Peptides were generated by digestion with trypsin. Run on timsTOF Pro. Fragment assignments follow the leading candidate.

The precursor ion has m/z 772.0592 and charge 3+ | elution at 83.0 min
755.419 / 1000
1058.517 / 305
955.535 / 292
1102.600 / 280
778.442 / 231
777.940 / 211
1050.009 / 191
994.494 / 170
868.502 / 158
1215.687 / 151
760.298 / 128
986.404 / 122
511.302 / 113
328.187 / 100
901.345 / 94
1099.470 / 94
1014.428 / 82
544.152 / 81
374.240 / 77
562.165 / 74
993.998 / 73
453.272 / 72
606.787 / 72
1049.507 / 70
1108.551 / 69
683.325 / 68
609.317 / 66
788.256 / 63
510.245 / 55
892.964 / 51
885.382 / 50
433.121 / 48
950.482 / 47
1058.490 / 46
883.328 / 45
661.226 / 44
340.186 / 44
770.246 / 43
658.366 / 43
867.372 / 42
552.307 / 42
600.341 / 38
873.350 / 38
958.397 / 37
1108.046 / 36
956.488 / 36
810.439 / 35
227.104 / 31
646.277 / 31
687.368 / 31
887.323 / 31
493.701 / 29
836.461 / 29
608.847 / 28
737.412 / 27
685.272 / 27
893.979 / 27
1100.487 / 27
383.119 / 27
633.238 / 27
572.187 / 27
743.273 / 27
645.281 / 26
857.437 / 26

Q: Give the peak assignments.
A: 227.104 int. PE; 328.187 b3+; 340.186 int. PEL; 374.240 y4+; 433.121 int. SDDD; 453.272 int. PELL; 510.245 int. PFHGA; 511.302 y5+; 600.341 int. PELLF; 609.317 int. PFHGAV; 645.281 b6+; 658.366 y6+; 687.368 int. PELLFS; 755.419 y7+; 760.298 b7+; 777.940 y14++; 778.442 y14++ isotope; 868.502 y8+; 892.964 y16++; 950.482 y17++; 955.535 y9+; 958.397 a9+; 986.404 b9+; 993.998 y18++; 994.494 y18++ isotope; 1049.507 y19-H2O++; 1050.009 y19-NH3++; 1058.517 y19++; 1099.470 b10+; 1102.600 y10+; 1108.046 y20++; 1108.551 y20++ isotope; 1215.687 y11+

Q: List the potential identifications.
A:
1. VVESDDDPELLFSIPFHGAVK [99%]

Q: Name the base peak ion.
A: m/z 755.419 is y7+: the last 7 residues (PFHGAVK), charge 1+.

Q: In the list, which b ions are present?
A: b3, b6, b7, b9 and b10.